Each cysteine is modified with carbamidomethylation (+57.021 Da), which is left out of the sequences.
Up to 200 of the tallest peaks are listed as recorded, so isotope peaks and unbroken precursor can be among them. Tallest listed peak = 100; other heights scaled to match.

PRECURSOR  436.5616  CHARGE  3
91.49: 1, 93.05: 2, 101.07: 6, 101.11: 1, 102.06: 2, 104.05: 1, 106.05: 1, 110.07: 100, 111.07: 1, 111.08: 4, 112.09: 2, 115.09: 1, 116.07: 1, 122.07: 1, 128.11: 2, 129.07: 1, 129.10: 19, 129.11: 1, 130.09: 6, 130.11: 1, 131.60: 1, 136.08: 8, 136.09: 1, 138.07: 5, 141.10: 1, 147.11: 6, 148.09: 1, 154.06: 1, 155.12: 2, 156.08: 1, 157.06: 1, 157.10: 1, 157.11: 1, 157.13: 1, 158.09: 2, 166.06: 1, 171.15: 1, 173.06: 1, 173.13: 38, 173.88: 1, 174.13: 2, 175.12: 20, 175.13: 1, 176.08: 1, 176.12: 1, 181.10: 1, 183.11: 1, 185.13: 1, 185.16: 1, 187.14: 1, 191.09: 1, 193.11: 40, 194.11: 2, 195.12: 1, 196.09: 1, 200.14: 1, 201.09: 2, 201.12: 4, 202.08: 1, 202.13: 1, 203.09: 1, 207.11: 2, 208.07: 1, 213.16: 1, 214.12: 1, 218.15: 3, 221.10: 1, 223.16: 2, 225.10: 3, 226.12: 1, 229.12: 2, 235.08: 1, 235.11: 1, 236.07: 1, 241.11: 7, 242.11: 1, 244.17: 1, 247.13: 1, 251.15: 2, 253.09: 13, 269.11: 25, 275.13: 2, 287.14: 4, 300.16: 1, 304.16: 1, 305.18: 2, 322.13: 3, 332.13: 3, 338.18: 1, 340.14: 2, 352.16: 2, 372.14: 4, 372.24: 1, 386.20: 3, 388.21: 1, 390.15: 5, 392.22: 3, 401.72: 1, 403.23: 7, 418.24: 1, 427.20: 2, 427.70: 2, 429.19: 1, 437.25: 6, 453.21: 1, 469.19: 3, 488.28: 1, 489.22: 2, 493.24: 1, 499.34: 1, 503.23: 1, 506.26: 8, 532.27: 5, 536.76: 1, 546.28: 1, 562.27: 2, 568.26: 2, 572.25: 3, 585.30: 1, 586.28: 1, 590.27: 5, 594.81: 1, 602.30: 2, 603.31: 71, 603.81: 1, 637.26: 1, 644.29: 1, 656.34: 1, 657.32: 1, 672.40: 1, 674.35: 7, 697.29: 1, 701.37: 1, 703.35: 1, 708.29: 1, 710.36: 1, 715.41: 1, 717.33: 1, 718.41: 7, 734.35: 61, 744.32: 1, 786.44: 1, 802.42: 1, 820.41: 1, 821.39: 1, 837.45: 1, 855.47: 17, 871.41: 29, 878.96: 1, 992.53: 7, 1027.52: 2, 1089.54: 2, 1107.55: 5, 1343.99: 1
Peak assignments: 147.11 (y(1) +K), 218.15 (y(2) +A), 305.18 (y(3) +S), 392.22 (y(4) +S), 506.26 (y(5) +N), 718.41 (y(7) +IV), 855.47 (y(8) +H), 992.53 (y(9) +H), 1107.55 (y(10) +D), 201.12 (b(2) +TV), 453.21 (b(4) +DH), 590.27 (b(5) +H), 703.35 (b(6) +I), 802.42 (b(7) +V), 129.10 (y(1)-H2O), 130.09 (y(1)-NH3), 200.14 (y(2)-H2O), 837.45 (y(8)-H2O), 1089.54 (y(10)-H2O), 594.81 (y(11)-H2O^2), 183.11 (b(2)-H2O), 572.25 (b(5)-H2O), 493.24 (b(9)-H2O^2), 536.76 (b(10)-H2O^2), 173.13 (a(2)), 562.27 (a(5)), 352.16 (VDH internal), 388.21 (HHI internal), 390.15 (DHH internal), 489.22 (VDHH internal), 503.23 (DHHI internal), 101.11 (Imm-K), 110.07 (Imm-H), 111.08 (Imm-H+i), 130.11 (y(1)-H2O+i), 174.13 (a(2)+i), 202.13 (b(2)+i)
Proposed peptide: TVDHHIVNSSAK
Confidence: 99%
PTMs: none | Theoretical neutral mass: 1306.6630 Da | Precursor mass error: +0.0 ppm | Explained intensity: 38% | Bond coverage: 10 of 11

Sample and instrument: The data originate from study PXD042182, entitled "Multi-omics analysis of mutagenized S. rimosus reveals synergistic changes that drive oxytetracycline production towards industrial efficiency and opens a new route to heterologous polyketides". This sample is of Streptomyces rimosus subsp. rimosus origin. Experimental condition: material: cells. Digested with trypsin. The mass spectrometer was Q Exactive HF. Charge deconvolution was applied to those fragments whose charge was readable.